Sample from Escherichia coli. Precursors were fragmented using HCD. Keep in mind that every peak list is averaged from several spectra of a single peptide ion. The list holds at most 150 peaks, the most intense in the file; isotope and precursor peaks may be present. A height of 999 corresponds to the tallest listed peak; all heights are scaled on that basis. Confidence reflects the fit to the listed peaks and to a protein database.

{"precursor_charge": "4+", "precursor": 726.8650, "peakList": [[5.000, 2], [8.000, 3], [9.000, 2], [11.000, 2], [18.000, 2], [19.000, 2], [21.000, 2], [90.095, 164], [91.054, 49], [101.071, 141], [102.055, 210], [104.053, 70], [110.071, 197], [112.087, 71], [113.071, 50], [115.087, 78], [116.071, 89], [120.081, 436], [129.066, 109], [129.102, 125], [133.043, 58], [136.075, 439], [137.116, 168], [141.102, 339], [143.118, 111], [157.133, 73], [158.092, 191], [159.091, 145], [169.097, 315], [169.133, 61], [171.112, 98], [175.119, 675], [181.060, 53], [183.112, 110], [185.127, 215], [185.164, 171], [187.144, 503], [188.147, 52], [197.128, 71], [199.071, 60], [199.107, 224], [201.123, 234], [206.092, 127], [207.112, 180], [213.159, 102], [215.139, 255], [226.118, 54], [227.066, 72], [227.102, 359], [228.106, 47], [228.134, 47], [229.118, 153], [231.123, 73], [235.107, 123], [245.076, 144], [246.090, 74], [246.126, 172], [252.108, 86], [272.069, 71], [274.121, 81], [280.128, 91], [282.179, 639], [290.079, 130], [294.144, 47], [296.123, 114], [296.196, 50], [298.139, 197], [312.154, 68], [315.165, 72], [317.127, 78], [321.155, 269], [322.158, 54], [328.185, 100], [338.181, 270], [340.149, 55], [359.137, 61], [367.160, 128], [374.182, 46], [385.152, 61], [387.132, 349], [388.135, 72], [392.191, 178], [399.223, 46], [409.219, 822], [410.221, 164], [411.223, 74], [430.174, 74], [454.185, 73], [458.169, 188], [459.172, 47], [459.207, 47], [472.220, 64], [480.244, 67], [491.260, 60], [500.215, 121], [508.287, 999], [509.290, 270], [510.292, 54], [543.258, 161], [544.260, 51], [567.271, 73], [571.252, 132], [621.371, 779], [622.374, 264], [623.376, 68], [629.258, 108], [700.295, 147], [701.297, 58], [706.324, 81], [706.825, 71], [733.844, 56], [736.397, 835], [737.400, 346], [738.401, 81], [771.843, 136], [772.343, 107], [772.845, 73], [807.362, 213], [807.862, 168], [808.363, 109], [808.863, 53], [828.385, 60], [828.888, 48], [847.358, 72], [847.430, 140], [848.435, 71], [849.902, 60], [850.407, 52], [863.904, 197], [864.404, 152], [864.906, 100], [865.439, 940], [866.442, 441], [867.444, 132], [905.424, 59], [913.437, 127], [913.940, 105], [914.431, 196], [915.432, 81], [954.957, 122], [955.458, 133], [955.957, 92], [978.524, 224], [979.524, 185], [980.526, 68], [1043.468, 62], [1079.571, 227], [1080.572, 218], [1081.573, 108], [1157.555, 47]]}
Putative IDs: {"APEC[+57.0215]IEFANKHNMALVTIEDLVAYR": "99%"}
Modifications: carbamidomethylation on C4 | Chemical formula: C128H202N34O39S2 | Monoisotopic mass: 2903.4310 Da | Share of listed intensity explained: 84% | Backbone bonds with an ion: 19 of 24 | From protein: 3,4-dihydroxy-2-butanone 4-phosphate synthase (ribB, P0A7J0) | Residues: 185-209 | Organism: Escherichia coli | Stretches of unproven order: A1-P2, A8-N12
Fragment matches:
102.055 Imm-E
104.053 Imm-M
110.071 Imm-H
112.087 Imm-R-NH3
120.081 Imm-F
133.043 Imm-C(cam)
136.075 Imm-Y
141.102 a_2
143.118 VA-CO internal
157.133 AL-CO internal
158.092 y_1-NH3
169.097 b_2
171.112 VA internal
175.119 y_1
183.112 VT-H2O internal
185.127 AL internal
185.164 LV-CO internal
187.144 TI-CO internal
188.147 TI-CO internal isotope
197.128 TI-H2O internal
199.107 PE-CO internal
201.123 VT internal
207.112 AY-CO internal
213.159 LV internal
215.139 TI internal
227.066 ED-H2O internal
227.102 PE internal
228.106 PE internal isotope
229.118 DL internal
235.107 AY internal
245.076 ED internal
246.090 NM internal
246.126 C[+57.0215]I-CO internal
252.108 HN internal
272.069 EC[+57.0215]-H2O internal
274.121 C[+57.0215]I internal
280.128 b_3-H2O
290.079 EC[+57.0215] internal
298.139 b_3
317.127 NMA internal
321.155 y_2-NH3
322.158 y_2-NH3 isotope
328.185 DLV internal
338.181 y_2
387.132 PEC[+57.0215] internal
388.135 PEC[+57.0215] internal isotope
392.191 y_3-NH3
399.223 DLVA internal
409.219 y_3
410.221 y_3 isotope
411.223 y_3 2nd isotope
430.174 a_4
454.185 HNMA internal
458.169 b_4
459.172 b_4 isotope
459.207 TIED internal
491.260 y_4-NH3
500.215 PEC[+57.0215]I internal
508.287 y_4
509.290 y_4 isotope
510.292 y_4 2nd isotope
543.258 a_5
544.260 a_5 isotope
571.252 b_5
621.371 y_5
622.374 y_5 isotope
623.376 y_5 2nd isotope
629.258 PEC[+57.0215]IE internal
700.295 b_6
701.297 b_6 isotope
706.324 b_12++
706.825 b_12++ isotope
736.397 y_6
737.400 y_6 isotope
738.401 y_6 2nd isotope
771.843 b_13++
772.343 b_13++ isotope
772.845 b_13++ 2nd isotope
807.362 b_14++
807.862 b_14++ isotope
808.363 b_14++ 2nd isotope
808.863 b_14++ 3rd isotope
847.358 b_7
847.430 y_7-H2O
848.435 y_7-H2O isotope
863.904 b_15++
864.404 b_15++ isotope
864.906 b_15++ 2nd isotope
865.439 y_7
866.442 y_7 isotope
867.444 y_7 2nd isotope
913.437 b_16++
913.940 b_16++ isotope
914.431 b_16++ 2nd isotope
954.957 b_17-H2O++
955.458 b_17-H2O++ isotope
955.957 b_17-H2O++ 2nd isotope
978.524 y_8
979.524 y_8 isotope
980.526 y_8 2nd isotope
1079.571 y_9
1080.572 y_9 isotope
1081.573 y_9 2nd isotope